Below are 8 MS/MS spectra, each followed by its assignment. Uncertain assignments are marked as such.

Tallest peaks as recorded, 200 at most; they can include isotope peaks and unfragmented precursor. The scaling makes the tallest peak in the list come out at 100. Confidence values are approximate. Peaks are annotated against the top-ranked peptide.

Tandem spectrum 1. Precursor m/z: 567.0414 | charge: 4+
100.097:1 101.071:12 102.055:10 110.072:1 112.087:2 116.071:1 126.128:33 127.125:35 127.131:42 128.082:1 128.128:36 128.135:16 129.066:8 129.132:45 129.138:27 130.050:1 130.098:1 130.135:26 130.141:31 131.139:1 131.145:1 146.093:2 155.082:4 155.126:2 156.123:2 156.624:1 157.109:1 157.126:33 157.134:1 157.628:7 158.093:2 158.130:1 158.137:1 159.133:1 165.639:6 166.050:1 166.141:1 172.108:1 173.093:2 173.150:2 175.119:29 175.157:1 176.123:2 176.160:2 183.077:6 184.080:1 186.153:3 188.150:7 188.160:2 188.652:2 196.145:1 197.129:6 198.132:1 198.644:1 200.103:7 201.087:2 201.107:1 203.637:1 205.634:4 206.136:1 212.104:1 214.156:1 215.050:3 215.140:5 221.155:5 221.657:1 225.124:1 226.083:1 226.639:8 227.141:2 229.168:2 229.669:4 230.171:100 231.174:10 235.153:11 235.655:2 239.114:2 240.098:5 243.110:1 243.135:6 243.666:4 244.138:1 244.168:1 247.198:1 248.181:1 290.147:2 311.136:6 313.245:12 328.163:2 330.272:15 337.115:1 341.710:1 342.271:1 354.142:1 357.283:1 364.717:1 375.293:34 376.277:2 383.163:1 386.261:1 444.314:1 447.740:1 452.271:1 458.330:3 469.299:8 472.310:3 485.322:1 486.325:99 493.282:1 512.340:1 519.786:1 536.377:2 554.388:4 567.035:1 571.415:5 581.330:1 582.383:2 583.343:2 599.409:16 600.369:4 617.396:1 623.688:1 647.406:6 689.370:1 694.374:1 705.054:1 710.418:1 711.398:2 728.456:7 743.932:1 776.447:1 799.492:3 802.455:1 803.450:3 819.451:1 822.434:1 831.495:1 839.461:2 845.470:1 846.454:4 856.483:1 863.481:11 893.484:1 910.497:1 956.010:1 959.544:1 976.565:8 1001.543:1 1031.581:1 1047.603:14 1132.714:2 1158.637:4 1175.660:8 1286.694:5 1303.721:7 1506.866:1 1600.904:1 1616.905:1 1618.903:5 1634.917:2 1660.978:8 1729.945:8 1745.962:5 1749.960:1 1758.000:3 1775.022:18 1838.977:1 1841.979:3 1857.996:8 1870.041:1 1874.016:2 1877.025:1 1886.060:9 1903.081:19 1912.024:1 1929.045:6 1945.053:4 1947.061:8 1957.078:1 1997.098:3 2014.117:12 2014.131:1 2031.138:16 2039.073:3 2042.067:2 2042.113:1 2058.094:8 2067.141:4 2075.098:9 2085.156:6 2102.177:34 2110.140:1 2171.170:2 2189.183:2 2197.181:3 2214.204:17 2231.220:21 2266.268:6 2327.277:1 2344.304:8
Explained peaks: no assignments
ID: no confident match

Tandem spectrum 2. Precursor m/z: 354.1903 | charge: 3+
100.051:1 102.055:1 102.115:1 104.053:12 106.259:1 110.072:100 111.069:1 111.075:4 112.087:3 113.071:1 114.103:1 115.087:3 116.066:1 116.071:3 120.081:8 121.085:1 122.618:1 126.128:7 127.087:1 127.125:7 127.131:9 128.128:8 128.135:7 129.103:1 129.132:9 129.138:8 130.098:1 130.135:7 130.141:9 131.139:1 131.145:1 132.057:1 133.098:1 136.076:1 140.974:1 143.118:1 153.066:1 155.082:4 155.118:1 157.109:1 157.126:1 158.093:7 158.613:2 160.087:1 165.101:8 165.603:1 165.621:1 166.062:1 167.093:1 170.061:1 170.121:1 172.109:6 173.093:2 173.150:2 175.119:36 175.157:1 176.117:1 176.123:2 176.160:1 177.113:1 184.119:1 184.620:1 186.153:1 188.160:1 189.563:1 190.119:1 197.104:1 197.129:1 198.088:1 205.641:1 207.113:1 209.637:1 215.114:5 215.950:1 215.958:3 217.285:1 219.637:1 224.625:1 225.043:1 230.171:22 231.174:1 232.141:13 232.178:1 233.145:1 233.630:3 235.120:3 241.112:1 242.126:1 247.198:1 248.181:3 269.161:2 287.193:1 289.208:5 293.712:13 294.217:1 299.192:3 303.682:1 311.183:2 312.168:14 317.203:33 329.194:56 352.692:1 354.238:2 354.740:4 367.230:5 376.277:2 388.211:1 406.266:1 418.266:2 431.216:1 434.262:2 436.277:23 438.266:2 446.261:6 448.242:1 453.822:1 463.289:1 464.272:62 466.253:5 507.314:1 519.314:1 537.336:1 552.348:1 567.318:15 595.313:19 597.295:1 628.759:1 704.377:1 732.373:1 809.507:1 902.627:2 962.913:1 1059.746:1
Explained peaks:
| m/z | ion |
|---|---|
| 175.12 | y1 +R |
| 232.14 | y2 +G |
| 329.19 | y3 +P |
| 165.10 | y3^2 |
| 466.25 | y4 +H |
| 233.63 | y4^2 |
| 448.24 | b2 +[+229.1629]-MS |
| 595.31 | b3 +F |
| 732.37 | b4 +H |
| 157.11 | y1-H2O |
| 158.09 | y1-NH3 |
| 215.11 | y2-NH3 |
| 311.18 | y3-H2O |
| 312.17 | y3-NH3 |
| 567.32 | a3 |
| 704.38 | a4 |
| 127.09 | PG-CO internal |
| 155.08 | PG internal |
| 235.12 | HP internal |
| 104.05 | imm(M) |
| 110.07 | imm(H) |
| 112.09 | imm(R-NH3) |
| 120.08 | imm(F) |
| 230.17 | intact tag |
| 126.13 | reporter |
| 127.13 | reporter |
| 127.13 | reporter |
| 128.13 | reporter |
| 128.14 | reporter |
| 129.13 | reporter |
| 129.14 | reporter |
| 130.14 | reporter |
| 130.14 | reporter |
| 131.14 | reporter |
| 131.15 | reporter |
| 111.08 | imm(H) 13C |
| 121.09 | imm(F) 13C |
| 165.60 | y3^2 13C |
| 176.12 | y1 13C |
| 231.17 | intact tag 13C |
| 232.18 | intact tag 13C2 |
| 233.15 | y2 13C |
ID: [+229.1629]-MSFHPGR (0.55) or [+229.1629]-SMFHPGR (0.10)

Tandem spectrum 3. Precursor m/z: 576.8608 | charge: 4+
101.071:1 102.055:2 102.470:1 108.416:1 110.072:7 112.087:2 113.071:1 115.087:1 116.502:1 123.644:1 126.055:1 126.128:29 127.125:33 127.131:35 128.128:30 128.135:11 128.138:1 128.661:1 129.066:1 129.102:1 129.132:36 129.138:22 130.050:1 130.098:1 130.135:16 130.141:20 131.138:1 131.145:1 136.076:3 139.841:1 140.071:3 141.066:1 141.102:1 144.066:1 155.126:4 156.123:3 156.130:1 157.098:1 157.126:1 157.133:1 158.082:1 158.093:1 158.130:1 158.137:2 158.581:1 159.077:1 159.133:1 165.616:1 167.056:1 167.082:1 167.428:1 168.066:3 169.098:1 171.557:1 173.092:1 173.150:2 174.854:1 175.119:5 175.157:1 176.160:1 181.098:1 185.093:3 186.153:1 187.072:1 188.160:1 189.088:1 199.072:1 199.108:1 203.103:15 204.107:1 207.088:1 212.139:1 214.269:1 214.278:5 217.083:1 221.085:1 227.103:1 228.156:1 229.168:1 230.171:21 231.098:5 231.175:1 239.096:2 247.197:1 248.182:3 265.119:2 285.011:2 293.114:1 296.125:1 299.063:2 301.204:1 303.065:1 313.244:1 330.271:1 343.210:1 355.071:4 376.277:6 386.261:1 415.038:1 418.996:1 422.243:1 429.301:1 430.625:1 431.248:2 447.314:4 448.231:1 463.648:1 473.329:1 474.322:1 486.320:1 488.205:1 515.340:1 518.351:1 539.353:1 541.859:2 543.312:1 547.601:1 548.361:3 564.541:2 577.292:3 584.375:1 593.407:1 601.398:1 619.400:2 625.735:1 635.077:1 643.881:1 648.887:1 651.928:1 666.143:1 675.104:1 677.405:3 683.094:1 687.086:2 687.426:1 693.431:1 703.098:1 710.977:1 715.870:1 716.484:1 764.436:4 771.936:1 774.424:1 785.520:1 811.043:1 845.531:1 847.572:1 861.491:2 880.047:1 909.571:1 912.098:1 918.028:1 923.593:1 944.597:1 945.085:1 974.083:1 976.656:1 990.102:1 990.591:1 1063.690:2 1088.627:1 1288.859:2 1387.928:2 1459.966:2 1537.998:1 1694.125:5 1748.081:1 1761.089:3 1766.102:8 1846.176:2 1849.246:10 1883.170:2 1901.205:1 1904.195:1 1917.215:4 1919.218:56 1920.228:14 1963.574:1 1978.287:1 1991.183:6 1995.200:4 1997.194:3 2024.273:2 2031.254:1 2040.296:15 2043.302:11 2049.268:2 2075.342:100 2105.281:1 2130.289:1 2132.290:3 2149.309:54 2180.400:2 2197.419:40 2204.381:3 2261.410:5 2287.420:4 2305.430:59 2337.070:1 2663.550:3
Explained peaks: no assignments
ID: none found

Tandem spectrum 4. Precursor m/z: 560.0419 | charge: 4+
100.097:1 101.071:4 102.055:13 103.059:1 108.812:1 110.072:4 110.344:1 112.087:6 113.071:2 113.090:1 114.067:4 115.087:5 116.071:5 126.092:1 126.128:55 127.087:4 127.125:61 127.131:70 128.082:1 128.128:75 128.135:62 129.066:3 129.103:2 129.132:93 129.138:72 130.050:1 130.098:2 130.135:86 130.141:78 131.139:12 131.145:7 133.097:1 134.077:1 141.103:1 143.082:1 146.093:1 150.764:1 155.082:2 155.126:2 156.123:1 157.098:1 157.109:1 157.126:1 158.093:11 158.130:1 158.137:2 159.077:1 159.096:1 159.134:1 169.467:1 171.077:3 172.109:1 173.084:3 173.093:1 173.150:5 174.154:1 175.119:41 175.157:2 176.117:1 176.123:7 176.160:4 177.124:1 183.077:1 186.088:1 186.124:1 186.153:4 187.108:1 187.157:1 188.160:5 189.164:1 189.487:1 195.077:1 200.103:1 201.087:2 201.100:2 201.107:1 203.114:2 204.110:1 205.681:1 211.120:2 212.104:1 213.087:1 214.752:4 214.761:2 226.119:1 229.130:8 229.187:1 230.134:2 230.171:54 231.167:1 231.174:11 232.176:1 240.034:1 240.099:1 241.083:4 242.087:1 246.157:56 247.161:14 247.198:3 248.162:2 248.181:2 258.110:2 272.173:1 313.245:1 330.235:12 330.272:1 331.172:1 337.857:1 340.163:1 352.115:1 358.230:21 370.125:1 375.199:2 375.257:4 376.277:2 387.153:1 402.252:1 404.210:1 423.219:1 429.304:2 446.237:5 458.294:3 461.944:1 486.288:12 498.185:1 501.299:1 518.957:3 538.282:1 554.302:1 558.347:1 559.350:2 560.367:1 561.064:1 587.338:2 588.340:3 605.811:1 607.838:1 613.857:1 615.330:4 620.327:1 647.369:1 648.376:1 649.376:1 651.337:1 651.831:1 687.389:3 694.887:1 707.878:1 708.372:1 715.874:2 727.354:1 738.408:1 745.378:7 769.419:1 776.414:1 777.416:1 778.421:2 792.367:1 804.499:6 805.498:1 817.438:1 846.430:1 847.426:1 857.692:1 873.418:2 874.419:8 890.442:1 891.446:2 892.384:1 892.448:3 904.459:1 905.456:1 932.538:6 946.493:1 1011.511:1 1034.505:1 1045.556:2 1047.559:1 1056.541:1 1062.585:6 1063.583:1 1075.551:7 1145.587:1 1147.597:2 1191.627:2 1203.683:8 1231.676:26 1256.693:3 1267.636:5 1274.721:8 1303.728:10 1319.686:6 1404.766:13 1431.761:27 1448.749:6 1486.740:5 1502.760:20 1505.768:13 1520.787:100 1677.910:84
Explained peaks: no assignments
ID: unknown

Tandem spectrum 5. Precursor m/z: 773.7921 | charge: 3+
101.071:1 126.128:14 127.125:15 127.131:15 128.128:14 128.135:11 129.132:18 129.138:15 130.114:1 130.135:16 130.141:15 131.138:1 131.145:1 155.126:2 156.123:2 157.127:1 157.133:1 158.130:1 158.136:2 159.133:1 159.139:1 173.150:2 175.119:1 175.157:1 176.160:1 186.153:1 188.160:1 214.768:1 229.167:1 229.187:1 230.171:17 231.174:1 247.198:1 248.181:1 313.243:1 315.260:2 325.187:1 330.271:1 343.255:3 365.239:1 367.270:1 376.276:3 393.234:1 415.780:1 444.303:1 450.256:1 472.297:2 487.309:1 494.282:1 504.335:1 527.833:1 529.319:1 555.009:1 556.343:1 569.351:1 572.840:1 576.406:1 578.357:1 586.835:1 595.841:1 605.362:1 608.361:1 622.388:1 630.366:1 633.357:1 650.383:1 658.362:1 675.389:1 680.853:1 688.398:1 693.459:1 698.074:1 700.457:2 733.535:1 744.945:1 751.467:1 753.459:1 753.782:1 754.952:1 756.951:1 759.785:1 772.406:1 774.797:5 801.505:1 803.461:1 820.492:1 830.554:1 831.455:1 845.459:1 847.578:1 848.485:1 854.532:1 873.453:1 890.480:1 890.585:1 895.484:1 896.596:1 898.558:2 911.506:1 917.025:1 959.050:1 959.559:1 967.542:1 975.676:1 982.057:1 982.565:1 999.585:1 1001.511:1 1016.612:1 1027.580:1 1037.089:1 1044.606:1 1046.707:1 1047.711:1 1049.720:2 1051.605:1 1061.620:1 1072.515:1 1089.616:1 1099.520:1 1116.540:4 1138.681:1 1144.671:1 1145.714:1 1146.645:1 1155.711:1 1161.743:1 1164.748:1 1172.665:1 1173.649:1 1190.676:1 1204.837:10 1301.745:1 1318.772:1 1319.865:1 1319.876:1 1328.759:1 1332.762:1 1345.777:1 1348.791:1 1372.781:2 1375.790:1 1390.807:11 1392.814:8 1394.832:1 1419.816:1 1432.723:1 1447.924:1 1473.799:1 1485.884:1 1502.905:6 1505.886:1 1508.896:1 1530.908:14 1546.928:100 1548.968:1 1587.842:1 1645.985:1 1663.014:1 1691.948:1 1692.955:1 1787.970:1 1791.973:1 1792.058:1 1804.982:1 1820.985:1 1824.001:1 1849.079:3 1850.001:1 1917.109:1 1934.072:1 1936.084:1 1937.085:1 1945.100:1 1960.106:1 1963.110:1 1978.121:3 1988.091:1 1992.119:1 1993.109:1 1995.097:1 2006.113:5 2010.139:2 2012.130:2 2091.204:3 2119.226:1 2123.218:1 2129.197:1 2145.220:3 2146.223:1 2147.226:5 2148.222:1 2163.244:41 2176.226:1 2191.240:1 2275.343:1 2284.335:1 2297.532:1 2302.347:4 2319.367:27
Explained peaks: no assignments
ID: unknown

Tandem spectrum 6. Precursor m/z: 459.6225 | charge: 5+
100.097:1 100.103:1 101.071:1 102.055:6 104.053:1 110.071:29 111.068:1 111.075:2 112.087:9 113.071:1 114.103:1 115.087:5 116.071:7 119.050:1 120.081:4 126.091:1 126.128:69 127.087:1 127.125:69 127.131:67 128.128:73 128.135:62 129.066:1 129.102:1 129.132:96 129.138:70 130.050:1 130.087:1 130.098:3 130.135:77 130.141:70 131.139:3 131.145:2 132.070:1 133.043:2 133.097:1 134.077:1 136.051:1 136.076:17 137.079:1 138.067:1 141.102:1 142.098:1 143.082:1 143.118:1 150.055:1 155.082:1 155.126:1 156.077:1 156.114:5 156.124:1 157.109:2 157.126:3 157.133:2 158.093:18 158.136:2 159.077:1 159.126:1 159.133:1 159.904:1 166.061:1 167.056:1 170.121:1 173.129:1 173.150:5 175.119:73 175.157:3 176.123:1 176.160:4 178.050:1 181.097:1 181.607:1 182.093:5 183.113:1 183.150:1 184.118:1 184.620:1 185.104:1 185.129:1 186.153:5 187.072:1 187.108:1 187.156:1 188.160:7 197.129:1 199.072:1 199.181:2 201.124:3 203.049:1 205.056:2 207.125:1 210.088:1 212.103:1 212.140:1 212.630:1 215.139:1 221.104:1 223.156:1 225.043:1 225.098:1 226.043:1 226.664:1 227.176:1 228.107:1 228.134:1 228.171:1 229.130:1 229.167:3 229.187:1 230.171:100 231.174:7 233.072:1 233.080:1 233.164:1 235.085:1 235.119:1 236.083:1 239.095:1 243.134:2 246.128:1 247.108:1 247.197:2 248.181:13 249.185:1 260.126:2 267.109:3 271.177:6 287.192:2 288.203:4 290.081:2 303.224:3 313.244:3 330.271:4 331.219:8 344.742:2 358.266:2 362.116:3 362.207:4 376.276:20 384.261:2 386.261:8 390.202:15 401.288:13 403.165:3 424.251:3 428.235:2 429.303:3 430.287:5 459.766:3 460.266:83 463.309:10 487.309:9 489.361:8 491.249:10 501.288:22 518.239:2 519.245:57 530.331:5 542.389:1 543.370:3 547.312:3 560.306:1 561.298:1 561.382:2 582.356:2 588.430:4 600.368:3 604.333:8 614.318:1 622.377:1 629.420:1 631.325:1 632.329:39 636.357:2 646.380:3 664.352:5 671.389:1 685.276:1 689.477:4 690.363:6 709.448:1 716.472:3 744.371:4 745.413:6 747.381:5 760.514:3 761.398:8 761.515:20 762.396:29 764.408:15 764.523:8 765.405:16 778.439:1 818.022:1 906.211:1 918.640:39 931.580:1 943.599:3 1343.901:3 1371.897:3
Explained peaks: no assignments
ID: no confident match

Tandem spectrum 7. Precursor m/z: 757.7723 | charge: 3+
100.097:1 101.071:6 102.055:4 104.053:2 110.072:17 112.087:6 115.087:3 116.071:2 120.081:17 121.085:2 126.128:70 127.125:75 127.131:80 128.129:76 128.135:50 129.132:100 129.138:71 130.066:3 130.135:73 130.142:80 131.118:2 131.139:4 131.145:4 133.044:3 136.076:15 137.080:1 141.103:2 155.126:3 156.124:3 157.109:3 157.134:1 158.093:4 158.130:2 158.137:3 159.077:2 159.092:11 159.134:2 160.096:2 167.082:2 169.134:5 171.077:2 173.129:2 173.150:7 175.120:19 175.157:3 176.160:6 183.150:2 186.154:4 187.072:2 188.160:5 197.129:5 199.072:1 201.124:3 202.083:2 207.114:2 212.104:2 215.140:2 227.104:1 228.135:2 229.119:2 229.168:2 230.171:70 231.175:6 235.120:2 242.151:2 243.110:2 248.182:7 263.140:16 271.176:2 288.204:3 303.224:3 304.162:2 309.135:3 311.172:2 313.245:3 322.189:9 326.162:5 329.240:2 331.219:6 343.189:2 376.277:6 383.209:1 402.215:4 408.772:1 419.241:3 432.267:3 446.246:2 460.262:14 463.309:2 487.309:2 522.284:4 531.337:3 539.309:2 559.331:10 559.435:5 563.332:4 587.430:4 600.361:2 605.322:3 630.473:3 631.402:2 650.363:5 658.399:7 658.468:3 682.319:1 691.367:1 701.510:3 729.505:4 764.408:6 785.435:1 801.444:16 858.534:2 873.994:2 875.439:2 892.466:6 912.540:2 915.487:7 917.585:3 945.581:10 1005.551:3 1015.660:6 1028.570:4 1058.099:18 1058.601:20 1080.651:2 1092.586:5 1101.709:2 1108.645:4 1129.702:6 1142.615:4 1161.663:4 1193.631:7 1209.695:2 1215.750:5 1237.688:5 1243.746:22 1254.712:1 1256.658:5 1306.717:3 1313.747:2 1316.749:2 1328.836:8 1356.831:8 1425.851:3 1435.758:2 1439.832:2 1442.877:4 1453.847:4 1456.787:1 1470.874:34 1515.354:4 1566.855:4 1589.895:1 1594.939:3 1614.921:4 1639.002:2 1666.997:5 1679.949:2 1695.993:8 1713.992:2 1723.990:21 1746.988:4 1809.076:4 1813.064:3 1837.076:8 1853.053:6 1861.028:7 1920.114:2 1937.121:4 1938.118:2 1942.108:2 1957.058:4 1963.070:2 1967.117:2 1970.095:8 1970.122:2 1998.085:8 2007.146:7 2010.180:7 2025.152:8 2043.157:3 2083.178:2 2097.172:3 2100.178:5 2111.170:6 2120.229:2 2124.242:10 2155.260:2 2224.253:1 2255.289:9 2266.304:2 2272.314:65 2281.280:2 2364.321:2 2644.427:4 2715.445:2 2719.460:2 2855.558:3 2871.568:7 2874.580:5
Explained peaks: no assignments
ID: none found

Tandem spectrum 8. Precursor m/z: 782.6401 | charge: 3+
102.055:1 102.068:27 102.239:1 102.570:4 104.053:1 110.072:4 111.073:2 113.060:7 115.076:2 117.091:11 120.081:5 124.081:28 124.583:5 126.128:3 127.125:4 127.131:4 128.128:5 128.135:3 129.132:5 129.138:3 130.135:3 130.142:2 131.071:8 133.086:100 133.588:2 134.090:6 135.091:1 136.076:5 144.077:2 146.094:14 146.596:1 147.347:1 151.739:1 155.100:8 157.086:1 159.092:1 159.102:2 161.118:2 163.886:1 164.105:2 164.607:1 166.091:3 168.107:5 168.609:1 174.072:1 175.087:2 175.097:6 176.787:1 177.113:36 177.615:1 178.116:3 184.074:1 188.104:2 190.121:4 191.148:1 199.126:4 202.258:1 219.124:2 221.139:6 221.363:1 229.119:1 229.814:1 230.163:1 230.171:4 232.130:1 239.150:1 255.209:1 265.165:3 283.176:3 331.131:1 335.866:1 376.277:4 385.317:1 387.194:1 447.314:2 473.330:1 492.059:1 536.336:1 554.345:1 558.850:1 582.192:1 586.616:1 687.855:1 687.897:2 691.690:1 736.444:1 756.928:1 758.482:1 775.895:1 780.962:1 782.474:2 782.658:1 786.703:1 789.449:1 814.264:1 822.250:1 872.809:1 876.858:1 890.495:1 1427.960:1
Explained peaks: no assignments
ID: unidentified

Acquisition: Origin (species): Homo sapiens. Digestion enzyme: trypsin. The experiment used Q Exactive HF-X as its mass spectrometer. The peak lists were processed by MaxQuant, which moves fragments of known charge to their 1+ m/z.